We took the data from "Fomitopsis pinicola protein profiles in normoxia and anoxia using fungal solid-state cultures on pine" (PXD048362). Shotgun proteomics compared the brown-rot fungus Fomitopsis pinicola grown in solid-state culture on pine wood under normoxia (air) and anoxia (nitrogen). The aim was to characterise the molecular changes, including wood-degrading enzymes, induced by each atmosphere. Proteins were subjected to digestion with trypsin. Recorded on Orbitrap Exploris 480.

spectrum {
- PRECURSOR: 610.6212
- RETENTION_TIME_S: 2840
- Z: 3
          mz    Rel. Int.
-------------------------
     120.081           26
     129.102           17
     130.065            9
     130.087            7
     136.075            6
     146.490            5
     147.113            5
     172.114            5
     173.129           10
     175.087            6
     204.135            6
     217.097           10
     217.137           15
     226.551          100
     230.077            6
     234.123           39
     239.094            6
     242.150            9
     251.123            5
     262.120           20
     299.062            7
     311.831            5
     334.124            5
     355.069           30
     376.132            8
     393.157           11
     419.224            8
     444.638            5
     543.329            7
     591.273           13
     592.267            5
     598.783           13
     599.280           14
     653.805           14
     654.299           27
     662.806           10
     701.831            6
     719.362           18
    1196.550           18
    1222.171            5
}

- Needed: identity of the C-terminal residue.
  Lysine (K)

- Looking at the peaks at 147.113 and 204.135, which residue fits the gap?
  gap=57.022; residue=glycine (G); residue mass=57.021

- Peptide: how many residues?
  It contains 18 residues.

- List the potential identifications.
  NFMIQGGDFTKGDGTGGK
Probability: 0.99

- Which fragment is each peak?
  a2 (234.123), y14-NH3²⁺ (654.299), immonium F (120.081), b2 (262.120), y8 (719.362), y13 (1196.550), y1-H2O (129.102), y13²⁺ M+1 (599.280), y14-H2O²⁺ (653.805), y13²⁺ (598.783), y7 (591.273), b3 (393.157), y14²⁺ (662.806), int(IQ) (242.150), y5 (419.224), b3-NH3 (376.132), y1-NH3 (130.087), int(GGD) (230.077), y2 (204.135), y1 (147.113)

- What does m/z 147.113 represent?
  Ion: y1. m/z: 147.113. Corresponds to the last residue (K), charge 1+.